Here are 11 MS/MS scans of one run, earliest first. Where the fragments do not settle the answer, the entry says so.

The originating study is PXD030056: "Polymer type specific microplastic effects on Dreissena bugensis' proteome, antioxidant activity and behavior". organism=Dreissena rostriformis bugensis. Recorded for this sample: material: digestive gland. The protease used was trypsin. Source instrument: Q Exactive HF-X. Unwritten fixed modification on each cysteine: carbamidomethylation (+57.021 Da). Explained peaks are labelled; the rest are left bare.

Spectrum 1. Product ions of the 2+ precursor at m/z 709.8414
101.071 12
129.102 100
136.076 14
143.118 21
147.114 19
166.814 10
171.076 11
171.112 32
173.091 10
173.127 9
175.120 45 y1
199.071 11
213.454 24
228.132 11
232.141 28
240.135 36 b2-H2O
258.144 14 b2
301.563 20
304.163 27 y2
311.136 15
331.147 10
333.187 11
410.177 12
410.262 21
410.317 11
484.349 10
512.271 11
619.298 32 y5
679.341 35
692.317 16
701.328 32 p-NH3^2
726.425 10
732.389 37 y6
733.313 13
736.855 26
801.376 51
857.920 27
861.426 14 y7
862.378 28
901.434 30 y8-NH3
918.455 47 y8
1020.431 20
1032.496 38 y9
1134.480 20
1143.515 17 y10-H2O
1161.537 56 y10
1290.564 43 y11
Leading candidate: KEENGELSVEER
Chance of being right: 0.99
Competing matches: -
Precursor error: -0.2 ppm | Bonds covered: 9 of 11 | Termini: one end was not made by the enzyme

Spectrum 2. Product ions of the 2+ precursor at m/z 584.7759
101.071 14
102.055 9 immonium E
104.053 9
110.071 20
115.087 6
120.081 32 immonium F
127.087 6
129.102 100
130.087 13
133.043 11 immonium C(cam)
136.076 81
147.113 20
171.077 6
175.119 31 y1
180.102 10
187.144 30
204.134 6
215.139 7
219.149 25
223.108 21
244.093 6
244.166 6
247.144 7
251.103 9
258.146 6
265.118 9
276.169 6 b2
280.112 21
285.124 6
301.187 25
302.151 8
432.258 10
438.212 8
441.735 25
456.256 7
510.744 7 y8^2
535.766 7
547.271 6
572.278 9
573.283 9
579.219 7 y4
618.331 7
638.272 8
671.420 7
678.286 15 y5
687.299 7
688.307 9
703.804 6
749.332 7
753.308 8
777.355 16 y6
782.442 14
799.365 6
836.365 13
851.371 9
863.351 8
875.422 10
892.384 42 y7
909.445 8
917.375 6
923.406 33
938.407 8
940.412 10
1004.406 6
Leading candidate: FKDVVECDR selected as M+1
Chance of being right: 0.99
Competing matches: -
Bonds covered: 6 of 8

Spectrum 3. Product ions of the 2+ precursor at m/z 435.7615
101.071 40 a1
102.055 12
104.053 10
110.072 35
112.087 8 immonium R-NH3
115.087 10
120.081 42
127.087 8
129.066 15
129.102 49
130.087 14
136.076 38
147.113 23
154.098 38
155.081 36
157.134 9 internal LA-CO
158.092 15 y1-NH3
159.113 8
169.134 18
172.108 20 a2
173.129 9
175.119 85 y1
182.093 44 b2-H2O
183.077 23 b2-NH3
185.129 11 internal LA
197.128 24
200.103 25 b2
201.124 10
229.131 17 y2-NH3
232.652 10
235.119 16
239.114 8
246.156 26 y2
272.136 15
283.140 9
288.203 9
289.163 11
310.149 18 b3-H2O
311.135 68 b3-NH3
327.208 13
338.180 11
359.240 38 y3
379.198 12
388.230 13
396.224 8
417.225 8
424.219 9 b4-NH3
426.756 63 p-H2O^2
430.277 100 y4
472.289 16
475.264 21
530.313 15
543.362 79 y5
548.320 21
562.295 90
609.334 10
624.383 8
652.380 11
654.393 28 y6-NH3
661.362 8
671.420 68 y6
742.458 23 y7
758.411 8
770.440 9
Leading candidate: QAQLALAR
Chance of being right: 0.99
Competing matches: -
Precursor error: +0.2 ppm | Bonds covered: 7 of 7 | Termini: one end was not made by the enzyme

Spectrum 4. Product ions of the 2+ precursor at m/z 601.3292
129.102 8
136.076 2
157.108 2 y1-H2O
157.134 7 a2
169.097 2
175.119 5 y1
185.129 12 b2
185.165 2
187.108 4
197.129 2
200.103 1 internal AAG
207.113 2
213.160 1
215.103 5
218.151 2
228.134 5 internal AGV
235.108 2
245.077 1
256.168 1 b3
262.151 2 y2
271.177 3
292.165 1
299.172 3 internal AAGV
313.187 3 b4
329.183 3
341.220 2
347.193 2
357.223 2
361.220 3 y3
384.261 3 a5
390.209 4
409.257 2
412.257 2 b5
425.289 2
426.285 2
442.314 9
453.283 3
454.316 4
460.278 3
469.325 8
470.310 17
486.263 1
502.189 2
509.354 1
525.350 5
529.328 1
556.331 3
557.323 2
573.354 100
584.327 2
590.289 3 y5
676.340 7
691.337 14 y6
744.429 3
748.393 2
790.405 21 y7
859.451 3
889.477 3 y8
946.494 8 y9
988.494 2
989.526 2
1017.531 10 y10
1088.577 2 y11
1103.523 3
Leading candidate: LAAGVVTNDVSR
Chance of being right: 0.99
Competing matches: -
Precursor error: -2.0 ppm | Bonds covered: 10 of 11 | Termini: one end was not made by the enzyme

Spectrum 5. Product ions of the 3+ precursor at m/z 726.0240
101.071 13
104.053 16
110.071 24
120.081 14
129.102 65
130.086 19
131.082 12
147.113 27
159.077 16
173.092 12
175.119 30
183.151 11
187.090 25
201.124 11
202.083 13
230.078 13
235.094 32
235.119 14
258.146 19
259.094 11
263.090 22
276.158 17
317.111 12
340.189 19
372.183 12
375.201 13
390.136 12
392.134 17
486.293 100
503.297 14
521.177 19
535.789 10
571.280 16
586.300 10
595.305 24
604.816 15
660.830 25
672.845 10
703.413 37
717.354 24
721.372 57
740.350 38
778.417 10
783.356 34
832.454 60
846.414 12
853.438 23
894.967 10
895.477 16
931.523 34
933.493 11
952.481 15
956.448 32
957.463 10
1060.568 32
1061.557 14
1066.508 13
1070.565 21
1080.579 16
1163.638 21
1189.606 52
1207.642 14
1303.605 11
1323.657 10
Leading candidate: unknown

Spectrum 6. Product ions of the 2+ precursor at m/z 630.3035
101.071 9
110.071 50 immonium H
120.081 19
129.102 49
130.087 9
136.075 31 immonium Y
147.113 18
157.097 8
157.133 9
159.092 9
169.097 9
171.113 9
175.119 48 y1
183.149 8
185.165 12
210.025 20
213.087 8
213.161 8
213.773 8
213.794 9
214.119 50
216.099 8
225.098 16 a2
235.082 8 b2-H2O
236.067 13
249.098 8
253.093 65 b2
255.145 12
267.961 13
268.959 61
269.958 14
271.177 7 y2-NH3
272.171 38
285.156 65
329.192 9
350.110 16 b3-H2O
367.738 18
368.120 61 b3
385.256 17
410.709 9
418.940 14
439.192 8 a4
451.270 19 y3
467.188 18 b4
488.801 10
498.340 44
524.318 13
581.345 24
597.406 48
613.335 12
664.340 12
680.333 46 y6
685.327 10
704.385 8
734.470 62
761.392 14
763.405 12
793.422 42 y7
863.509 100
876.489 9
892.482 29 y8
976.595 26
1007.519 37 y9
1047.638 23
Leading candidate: DHDVIGGDYLR
Chance of being right: 0.99
Competing matches: -
Precursor error: -1.4 ppm | Bonds covered: 6 of 10 | Termini: one end was not made by the enzyme

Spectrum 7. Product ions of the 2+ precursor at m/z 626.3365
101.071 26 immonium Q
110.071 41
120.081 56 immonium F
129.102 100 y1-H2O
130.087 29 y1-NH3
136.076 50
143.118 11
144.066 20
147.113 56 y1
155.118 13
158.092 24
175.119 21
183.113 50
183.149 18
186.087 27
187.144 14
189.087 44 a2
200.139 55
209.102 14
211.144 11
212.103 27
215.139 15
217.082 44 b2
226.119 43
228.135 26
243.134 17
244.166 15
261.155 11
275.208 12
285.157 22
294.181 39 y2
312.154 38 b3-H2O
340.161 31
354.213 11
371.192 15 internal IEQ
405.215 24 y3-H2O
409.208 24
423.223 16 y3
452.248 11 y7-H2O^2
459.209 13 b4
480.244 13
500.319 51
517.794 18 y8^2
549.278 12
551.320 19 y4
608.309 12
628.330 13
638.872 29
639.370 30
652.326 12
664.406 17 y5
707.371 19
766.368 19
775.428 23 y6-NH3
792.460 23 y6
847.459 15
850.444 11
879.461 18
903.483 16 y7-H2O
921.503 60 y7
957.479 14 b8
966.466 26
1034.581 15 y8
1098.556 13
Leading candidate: DTIEQLKEFK selected as M+1
Chance of being right: 0.99
Competing matches: -
Bonds covered: 8 of 9

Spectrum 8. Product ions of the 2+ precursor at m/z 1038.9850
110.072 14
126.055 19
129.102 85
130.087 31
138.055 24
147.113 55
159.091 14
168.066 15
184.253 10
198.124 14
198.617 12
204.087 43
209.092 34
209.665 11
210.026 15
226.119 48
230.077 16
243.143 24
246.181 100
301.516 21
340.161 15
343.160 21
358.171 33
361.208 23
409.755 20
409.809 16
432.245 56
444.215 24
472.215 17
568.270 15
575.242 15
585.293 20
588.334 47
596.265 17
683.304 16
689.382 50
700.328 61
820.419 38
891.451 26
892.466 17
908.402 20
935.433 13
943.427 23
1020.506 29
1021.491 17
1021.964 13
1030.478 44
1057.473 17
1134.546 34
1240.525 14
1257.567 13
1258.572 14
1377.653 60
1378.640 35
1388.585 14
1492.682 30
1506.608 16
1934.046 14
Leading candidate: none found

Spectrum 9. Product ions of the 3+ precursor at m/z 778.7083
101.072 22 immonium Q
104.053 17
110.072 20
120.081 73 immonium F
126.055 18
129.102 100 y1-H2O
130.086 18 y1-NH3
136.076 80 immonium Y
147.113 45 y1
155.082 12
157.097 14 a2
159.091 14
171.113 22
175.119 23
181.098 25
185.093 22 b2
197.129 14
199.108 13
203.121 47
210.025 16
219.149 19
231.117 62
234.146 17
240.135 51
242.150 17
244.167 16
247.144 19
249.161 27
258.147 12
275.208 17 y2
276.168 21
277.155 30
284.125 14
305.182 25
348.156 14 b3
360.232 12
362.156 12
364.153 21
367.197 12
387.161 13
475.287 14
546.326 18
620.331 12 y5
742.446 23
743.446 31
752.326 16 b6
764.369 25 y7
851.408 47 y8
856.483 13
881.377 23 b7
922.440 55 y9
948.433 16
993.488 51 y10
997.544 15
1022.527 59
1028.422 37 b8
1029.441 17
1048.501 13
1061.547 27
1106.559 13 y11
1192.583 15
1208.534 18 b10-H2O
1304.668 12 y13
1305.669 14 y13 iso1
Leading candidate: SPYFQEEFPTLAASGSDTEKK selected as M+2
Chance of being right: 0.99
Competing matches: -
Bonds covered: 13 of 20

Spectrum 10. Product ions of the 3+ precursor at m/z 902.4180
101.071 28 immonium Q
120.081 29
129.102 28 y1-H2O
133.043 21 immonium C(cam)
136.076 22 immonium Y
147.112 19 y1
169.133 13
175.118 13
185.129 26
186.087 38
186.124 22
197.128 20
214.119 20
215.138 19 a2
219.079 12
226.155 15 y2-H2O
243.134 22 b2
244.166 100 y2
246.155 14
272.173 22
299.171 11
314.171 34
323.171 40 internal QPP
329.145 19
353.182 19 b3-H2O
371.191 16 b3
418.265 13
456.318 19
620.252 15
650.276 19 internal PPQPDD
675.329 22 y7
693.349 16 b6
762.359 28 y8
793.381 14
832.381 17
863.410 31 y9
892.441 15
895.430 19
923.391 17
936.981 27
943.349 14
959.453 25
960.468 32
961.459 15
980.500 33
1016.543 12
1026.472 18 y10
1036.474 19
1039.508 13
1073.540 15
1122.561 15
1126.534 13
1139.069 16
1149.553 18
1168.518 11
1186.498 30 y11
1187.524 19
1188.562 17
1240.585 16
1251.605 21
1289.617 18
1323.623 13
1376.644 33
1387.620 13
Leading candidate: ELQPPQPDDLCLICYTSGTTGDPK
Chance of being right: 0.90
Competing matches: -
Precursor error: -1.4 ppm | Bonds covered: 10 of 23 | Termini: one end was not made by the enzyme

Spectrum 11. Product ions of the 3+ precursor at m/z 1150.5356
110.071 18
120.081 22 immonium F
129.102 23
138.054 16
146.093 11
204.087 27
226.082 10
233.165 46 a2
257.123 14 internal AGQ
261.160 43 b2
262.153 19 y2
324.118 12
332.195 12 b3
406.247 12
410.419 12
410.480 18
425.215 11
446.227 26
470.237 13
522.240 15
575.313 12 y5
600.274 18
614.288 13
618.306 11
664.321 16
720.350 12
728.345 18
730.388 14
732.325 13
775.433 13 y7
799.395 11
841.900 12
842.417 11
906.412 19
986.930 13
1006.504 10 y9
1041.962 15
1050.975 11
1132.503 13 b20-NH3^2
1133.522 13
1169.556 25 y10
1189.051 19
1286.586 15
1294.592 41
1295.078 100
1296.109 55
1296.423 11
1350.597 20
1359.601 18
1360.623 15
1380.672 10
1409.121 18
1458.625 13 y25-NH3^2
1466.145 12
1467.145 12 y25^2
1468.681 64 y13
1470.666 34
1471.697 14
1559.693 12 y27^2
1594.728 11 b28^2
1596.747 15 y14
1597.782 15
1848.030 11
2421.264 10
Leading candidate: LFAGQSVEPD(me)LYQDM(ox)EKPSDYCASLALESR
Chance of being right: 0.10
Competing matches: LFAGQSVEPDLYQD(me)M(ox)EKPSDYCASLALESR 0.10; LFAGQSVE(me)PDLYQDM(ox)EKPSDYCASLALESR 0.05; LFAGQSVEPDLYQDM(ox)E(me)KPSDYCASLALESR 0.05